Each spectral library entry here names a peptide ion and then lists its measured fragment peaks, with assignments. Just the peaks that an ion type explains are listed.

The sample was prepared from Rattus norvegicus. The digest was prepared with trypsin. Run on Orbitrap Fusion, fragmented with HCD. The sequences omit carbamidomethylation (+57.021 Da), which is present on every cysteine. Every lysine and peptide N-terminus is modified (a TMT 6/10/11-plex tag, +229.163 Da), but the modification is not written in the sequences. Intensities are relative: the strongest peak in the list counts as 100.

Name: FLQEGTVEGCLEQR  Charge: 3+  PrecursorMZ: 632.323
120.081 28 immonium F
133.043 8 immonium C(cam)
175.119 28 y1
230.170 100 whole tag
286.151 8 y2-NH3
303.178 32 y2
373.172 11 y6-NH3 2+
377.240 35 b1
432.221 12 y3
490.323 46 b2
545.305 13 y4
618.382 55 b3
705.335 10 y5
719.429 10 a4
747.425 21 b4
762.356 54 y6
804.445 21 b5
873.388 9 y7-H2O
877.498 14 a6
887.483 25 b6-H2O
891.399 40 y7
905.493 18 b6
990.467 14 y8
Conf.: 99%

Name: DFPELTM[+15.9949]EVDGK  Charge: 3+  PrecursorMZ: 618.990
227.102 3 internal PE
230.170 19 whole tag
231.079 3 internal TM[+15.9949]-H2O
249.090 12 internal TM[+15.9949]
259.074 8 internal M[+15.9949]E-H2O
277.085 9 internal M[+15.9949]E
345.197 23 b1
376.154 2 internal M[+15.9949]EV
376.276 9 y1
378.133 6 internal TM[+15.9949]E
433.297 68 y2
464.270 14 a2
492.266 58 b2
530.314 4 y3-H2O
548.324 72 y3
589.318 8 b3
647.393 24 y4
690.366 21 a4
718.361 100 b4
758.425 7 y5-H2O
776.435 15 y5
803.450 13 a5
813.435 2 b5-H2O
831.445 30 b5
859.472 5 y6-CH4SO
914.482 27 b6-H2O
932.492 10 b6
Conf.: 99%

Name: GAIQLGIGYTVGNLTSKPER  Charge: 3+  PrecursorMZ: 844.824
136.076 33 immonium Y
175.119 19 y1
230.170 100 whole tag
242.150 5 internal IQ
287.191 9 b1
304.129 5 internal GYT-H2O
322.139 5 internal GYT
330.234 11 a2
358.229 26 b2
401.215 7 y3
443.318 9 a3
471.313 27 b3
571.376 6 a4
599.371 52 b4
643.397 11 internal TSKP
712.456 15 b5
769.476 45 b6
825.953 5 y13 2+
854.566 5 a7
882.560 13 b7
939.581 17 b8
946.547 7 y6
1230.697 18 y9
1329.765 9 y10
1430.816 6 y11
Conf.: 99%

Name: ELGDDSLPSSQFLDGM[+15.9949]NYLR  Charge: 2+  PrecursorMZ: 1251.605
120.081 7 immonium F
136.076 13 immonium Y
158.092 11 y1-NH3
175.119 40 y1
185.092 10 internal PS
230.170 84 whole tag
271.176 15 y2-NH3
288.203 7 y2
331.218 54 a1
359.213 86 b1
400.183 11 internal PSSQ
434.240 7 y3-NH3
444.302 12 a2
451.266 8 y3
472.297 23 b2
529.320 8 b3
548.283 5 y4-NH3
565.309 12 y4
644.345 38 b4
705.368 100 y6-CH4SO
741.358 5 b5-H2O
759.373 87 b5
769.365 5 y6
818.411 18 a6
820.399 7 y14-NH3 2+
828.395 9 b6-H2O
846.405 46 b6
931.493 18 a7
941.477 8 b7-H2O
959.488 21 b7
1479.716 8 y13-CH4SO
1480.720 10 y13-CH4SO iso1
Conf.: 99%